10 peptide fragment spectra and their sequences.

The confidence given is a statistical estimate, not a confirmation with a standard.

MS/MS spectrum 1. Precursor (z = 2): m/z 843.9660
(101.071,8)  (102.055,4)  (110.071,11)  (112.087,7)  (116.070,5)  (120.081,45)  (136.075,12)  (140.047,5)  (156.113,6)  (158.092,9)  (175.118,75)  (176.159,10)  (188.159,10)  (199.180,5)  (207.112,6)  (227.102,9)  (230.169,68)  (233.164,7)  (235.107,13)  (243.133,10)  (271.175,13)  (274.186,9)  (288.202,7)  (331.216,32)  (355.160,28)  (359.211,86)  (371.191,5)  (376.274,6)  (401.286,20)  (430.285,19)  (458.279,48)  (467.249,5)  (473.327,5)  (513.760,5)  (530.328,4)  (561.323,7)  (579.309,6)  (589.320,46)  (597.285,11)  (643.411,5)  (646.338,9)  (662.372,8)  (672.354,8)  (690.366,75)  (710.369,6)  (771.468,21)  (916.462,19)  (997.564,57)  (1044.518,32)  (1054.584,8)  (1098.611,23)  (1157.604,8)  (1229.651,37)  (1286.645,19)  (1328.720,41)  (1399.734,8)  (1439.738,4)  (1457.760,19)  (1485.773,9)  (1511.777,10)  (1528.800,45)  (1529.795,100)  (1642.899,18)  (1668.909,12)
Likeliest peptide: [+229.1629]-EVMTPEQLEIIR (prob. 0.99)
Matched peaks: 101.071 immonium Q, 102.055 immonium E, 112.087 immonium R-NH3, 158.092 y_1-NH3, 175.118 y_1, 227.102 int(PE), 230.169 whole tag, 243.133 int(LE), 271.175 y_2-NH3, 288.202 y_2, 331.216 a_1, 355.160 int(PEQ), 359.211 b_1, 371.191 int(EQL), 401.286 y_3, 430.285 a_2, 458.279 b_2, 530.328 y_4, 561.323 a_3, 589.320 b_3, 597.285 int(PEQLE), 643.411 y_5, 662.372 a_4, 672.354 b_4-H2O, 690.366 b_4, 710.369 int(PEQLEI), 771.468 y_6, 916.462 b_6, 997.564 y_8, 1044.518 b_7, 1098.611 y_9, 1157.604 b_8, 1229.651 y_10, 1286.645 b_9, 1328.720 y_11, 1399.734 b_10

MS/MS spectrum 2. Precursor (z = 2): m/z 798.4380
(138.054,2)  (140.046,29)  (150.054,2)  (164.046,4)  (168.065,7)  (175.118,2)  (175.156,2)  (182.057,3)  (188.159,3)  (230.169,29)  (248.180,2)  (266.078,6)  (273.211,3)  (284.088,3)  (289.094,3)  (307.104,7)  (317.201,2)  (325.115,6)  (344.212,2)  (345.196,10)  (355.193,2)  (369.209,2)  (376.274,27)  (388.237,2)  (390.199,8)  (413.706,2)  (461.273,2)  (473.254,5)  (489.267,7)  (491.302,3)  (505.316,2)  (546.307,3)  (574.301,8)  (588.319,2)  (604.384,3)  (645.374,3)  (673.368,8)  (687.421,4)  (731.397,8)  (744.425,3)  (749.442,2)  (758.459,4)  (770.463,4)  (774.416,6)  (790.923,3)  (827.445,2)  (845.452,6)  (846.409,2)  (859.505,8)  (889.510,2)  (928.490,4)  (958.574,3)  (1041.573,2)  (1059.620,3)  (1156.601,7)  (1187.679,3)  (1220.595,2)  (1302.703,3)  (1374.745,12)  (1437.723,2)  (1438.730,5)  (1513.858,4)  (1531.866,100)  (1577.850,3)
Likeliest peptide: [+229.1629]-DQTVTAM[+15.9949]LDK[+229.1629] (prob. 0.99)
Matched peaks: 230.169 whole tag, 317.201 a_1, 345.196 b_1, 376.274 y_1, 473.254 b_2, 491.302 y_2, 546.307 a_3, 574.301 b_3, 604.384 y_3, 645.374 a_4, 673.368 b_4, 687.421 y_4-CH4SO, 758.459 y_5-CH4SO, 774.416 b_5, 827.445 b_6-H2O, 845.452 b_6, 859.505 y_6-CH4SO, 928.490 b_7-CH4SO, 958.574 y_7-CH4SO, 1041.573 b_8-CH4SO, 1059.620 y_8-CH4SO, 1156.601 b_9-CH4SO, 1187.679 y_9-CH4SO, 1220.595 b_9

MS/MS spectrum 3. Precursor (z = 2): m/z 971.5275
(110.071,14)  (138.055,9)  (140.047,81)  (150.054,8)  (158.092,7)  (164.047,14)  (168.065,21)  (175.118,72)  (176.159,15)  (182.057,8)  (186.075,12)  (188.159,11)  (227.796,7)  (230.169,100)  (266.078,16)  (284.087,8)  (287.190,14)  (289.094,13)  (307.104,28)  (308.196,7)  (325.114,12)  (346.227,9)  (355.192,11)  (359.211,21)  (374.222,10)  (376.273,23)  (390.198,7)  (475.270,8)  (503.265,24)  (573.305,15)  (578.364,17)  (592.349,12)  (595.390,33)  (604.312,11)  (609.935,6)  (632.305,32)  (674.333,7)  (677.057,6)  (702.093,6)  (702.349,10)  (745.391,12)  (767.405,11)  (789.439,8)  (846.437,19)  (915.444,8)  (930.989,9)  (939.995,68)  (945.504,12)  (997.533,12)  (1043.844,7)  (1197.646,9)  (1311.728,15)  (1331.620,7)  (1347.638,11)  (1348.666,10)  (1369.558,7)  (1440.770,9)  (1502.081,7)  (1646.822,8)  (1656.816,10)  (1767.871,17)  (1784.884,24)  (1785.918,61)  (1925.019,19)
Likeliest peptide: [+229.1629]-GSEEITVSSNNPPLLR (prob. 0.99)
Matched peaks: 158.092 y_1-NH3, 175.118 y_1, 230.169 whole tag, 287.190 b_1, 308.196 int(PPL), 346.227 a_2, 374.222 b_2, 475.270 a_3, 503.265 b_3, 578.364 y_5-NH3, 595.390 y_5, 604.312 a_4, 632.305 b_4, 745.391 b_5, 846.437 b_6, 945.504 b_7, 997.533 y_9, 1197.646 y_11

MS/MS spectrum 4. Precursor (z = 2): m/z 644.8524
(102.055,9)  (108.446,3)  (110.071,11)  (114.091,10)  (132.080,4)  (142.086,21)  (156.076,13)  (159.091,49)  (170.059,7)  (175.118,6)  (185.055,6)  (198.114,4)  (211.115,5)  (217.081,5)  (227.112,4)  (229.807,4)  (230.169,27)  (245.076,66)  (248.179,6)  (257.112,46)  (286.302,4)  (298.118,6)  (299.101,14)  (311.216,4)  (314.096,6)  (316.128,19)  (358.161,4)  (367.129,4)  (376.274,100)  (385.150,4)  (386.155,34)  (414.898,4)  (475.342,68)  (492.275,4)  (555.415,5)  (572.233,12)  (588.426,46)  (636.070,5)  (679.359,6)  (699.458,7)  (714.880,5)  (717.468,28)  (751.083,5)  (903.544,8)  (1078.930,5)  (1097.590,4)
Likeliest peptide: [+42.0106]-VDEWELVK[+229.1629] (prob. 0.99)
Matched peaks: 102.055 immonium E, 114.091 a_1, 142.086 b_1, 159.091 immonium W, 217.081 int(DE-CO), 230.169 whole tag, 245.076 int(DE), 257.112 b_2, 298.118 int(EW-H2O), 316.128 int(EW), 358.161 a_3, 376.274 y_1, 386.155 b_3, 475.342 y_2, 572.233 b_4, 588.426 y_3, 699.458 y_4-H2O, 717.468 y_4, 903.544 y_5

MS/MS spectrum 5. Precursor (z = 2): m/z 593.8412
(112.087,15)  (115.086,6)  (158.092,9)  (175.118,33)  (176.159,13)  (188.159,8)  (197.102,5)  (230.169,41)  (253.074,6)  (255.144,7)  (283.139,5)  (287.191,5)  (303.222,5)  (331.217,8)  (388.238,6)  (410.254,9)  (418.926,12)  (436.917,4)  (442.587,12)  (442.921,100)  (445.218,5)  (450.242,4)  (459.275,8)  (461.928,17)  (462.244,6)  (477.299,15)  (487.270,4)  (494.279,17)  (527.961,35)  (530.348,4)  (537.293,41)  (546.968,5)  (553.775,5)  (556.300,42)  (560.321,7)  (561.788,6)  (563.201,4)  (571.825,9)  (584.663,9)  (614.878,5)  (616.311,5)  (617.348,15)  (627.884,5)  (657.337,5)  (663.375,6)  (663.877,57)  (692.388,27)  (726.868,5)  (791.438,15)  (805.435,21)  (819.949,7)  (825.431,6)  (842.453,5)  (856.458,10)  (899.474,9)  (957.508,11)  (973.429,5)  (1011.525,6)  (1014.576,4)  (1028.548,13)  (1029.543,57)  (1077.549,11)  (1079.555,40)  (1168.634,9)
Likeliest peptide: [+229.1629]-TGATGPQGLR (prob. 0.90)
Matched peaks: 112.087 immonium R-NH3, 158.092 y_1-NH3, 175.118 y_1, 230.169 whole tag, 303.222 a_1, 331.217 b_1, 388.238 b_2, 459.275 b_3, 560.321 b_4, 617.348 b_5, 825.431 b_7-NH3, 842.453 b_7, 856.458 y_9, 899.474 b_8

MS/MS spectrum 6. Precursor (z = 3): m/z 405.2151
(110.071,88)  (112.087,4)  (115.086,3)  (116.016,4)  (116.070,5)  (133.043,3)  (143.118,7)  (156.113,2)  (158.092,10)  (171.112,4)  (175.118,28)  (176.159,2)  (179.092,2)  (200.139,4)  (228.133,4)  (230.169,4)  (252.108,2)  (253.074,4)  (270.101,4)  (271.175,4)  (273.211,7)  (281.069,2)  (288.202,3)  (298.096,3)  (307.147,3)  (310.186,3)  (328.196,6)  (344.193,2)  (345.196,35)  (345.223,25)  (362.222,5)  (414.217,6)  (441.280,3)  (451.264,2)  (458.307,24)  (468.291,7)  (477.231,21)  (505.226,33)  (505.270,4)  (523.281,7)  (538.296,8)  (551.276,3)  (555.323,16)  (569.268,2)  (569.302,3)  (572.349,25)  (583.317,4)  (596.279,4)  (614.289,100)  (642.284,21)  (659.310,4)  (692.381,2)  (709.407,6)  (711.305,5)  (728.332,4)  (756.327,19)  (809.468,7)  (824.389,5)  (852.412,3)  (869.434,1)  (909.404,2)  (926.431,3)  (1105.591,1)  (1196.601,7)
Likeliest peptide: [+229.1629]-DC[+57.0215]HNLGIR (prob. 0.99)
Matched peaks: 110.071 immonium H, 112.087 immonium R-NH3, 133.043 immonium C(cam), 143.118 int(LG-CO), 158.092 y_1-NH3, 171.112 int(LG), 175.118 y_1, 200.139 int(NL-CO), 228.133 int(NL), 230.169 whole tag, 252.108 int(HN), 270.101 int(C[+57.0215]H-CO), 271.175 y_2-NH3, 288.202 y_2, 298.096 int(C[+57.0215]H), 328.196 y_3-NH3, 345.196 b_1, 345.223 y_3, 441.280 y_4-NH3, 458.307 y_4, 477.231 a_2, 505.226 b_2, 555.323 y_5-NH3, 572.349 y_5, 614.289 a_3, 642.284 b_3, 692.381 y_6-NH3, 709.407 y_6, 728.332 a_4, 756.327 b_4, 852.412 y_7-NH3, 869.434 y_7, 909.404 b_6-NH3, 926.431 b_6

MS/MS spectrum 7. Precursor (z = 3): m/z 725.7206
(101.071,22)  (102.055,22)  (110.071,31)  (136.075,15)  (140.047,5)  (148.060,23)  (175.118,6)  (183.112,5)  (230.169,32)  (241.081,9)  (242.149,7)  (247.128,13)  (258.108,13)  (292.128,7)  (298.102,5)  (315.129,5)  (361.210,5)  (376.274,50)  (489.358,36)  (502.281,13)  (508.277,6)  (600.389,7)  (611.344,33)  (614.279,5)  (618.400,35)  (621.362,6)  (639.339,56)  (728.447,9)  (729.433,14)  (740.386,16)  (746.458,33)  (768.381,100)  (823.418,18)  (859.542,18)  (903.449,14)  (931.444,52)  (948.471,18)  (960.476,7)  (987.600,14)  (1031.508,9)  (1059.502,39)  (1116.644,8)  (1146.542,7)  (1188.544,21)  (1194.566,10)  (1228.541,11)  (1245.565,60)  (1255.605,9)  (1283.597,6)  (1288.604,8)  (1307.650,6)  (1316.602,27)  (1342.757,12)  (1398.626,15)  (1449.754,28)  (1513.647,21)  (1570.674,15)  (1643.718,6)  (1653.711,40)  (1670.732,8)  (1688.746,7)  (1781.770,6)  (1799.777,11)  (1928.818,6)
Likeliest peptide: [+229.1629]-TNGHEYQEGALQEIK[+229.1629] (prob. 0.99)
Matched peaks: 101.071 immonium Q, 102.055 immonium E, 110.071 immonium H, 136.075 immonium Y, 230.169 whole tag, 242.149 int(LQ), 258.108 int(QE), 292.128 int(YQ), 315.129 int(QEG), 376.274 y_1, 489.358 y_2, 502.281 b_3, 600.389 y_3-H2O, 611.344 a_4, 614.279 b_9-H2O^2+, 618.400 y_3, 639.339 b_4, 728.447 y_4-H2O, 729.433 y_4-NH3, 740.386 a_5, 746.458 y_4, 768.381 b_5, 859.542 y_5, 903.449 a_6, 931.444 b_6, 987.600 y_7, 1031.508 a_7, 1059.502 b_7, 1116.644 y_8, 1188.544 b_8, 1228.541 b_9-NH3, 1245.565 b_9, 1288.604 a_10, 1316.602 b_10

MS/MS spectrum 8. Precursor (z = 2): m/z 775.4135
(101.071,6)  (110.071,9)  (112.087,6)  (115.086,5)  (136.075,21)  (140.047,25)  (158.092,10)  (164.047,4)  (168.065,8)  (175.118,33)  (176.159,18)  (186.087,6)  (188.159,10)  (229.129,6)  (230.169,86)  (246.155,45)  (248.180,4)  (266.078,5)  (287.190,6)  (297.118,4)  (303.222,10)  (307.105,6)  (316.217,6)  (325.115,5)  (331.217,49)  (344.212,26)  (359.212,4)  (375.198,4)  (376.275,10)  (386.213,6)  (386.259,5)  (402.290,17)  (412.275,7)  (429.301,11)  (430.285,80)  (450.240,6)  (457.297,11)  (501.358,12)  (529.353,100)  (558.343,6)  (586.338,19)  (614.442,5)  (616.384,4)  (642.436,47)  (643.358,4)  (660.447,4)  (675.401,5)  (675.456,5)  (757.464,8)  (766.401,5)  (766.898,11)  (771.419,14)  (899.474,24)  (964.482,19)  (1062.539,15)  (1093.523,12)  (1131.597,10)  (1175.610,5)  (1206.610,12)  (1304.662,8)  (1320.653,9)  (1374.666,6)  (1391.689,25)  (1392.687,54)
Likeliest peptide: [+229.1629]-NIEGQQYLEAR (prob. 0.99)
Matched peaks: 101.071 immonium Q, 112.087 immonium R-NH3, 136.075 immonium Y, 158.092 y_1-NH3, 175.118 y_1, 229.129 y_2-NH3, 230.169 whole tag, 246.155 y_2, 316.217 a_1, 344.212 b_1, 375.198 y_3, 429.301 a_2, 457.297 b_2, 558.343 a_3, 586.338 b_3, 643.358 b_4, 766.401 precursor-H2O^2+, 766.898 precursor-NH3^2+, 771.419 b_5, 899.474 b_6, 964.482 y_8, 1062.539 b_7, 1093.523 y_9, 1206.610 y_10, 1304.662 b_9

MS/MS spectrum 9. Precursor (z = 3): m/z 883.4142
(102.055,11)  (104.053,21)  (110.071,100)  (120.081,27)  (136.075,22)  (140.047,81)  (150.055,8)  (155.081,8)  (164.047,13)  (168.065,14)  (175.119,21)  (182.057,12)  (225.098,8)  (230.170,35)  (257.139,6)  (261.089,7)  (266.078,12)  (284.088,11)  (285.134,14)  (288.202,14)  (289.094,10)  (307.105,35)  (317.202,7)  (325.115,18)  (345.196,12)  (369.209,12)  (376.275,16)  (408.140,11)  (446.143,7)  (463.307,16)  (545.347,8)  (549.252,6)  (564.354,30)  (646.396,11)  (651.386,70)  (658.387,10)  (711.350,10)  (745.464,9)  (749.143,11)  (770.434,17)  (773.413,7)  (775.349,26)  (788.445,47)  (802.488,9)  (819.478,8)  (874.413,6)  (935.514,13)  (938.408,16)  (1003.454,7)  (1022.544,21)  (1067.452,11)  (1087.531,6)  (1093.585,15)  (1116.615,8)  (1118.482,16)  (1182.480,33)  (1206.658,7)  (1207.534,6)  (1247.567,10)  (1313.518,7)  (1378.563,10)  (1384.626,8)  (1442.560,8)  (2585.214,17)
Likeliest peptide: [+229.1629]-DM[+15.9949]GPEYEDMELASFHSTSK[+229.1629] (prob. 0.99)
Matched peaks: 102.055 immonium E, 104.053 immonium M, 110.071 immonium H, 120.081 immonium F, 136.075 immonium Y, 155.081 int(GP), 225.098 int(HS), 230.170 whole tag, 257.139 int(FH-CO), 261.089 int(ME), 285.134 int(FH), 317.202 a_1, 345.196 b_1, 376.275 y_1, 408.140 int(YED), 463.307 y_2, 549.252 b_3, 564.354 y_3, 651.386 y_4, 711.350 b_5-CH4SO, 770.434 y_5-H2O, 775.349 b_5, 788.445 y_5, 874.413 b_6-CH4SO, 935.514 y_6, 938.408 b_6, 1003.454 b_7-CH4SO, 1022.544 y_7, 1067.452 b_7, 1093.585 y_8, 1118.482 b_8-CH4SO, 1182.480 b_8, 1206.658 y_9, 1313.518 b_9, 1378.563 b_10-CH4SO, 1442.560 b_10

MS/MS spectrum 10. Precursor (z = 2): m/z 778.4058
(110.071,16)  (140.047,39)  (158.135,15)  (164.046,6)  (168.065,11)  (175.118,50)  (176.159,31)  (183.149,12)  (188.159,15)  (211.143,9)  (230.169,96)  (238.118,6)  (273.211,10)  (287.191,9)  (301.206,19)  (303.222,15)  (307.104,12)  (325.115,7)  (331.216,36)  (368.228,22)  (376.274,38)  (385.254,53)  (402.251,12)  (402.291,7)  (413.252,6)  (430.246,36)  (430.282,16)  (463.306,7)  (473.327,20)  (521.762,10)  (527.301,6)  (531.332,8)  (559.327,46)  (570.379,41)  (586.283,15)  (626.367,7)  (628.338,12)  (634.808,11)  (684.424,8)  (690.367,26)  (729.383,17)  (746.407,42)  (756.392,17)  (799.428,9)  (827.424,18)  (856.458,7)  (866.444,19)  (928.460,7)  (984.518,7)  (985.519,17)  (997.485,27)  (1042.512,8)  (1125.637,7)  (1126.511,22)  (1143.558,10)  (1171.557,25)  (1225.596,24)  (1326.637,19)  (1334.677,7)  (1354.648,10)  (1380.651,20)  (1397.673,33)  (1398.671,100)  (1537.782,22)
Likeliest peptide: [+229.1629]-TVEMHTGGEPLR (prob. 0.99)
Matched peaks: 110.071 immonium H, 175.118 y_1, 230.169 whole tag, 303.222 a_1, 331.216 b_1, 368.228 y_3-NH3, 385.254 y_3, 402.291 a_2, 430.282 b_2, 521.762 b_8^2+, 531.332 a_3, 559.327 b_3, 586.283 b_9^2+, 628.338 y_6, 634.808 b_10^2+, 690.367 b_4, 729.383 y_7, 799.428 a_5, 827.424 b_5, 866.444 y_8, 997.485 y_9, 1042.512 b_8, 1143.558 a_9, 1171.557 b_9, 1225.596 y_11

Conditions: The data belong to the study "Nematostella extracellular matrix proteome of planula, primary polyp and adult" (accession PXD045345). Biological source: Nematostella vectensis. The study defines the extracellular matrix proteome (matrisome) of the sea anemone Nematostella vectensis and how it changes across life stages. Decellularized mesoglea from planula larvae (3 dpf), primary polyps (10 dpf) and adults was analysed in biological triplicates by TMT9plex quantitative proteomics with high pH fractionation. Digestion: trypsin. What were the spectra measured on? Q Exactive.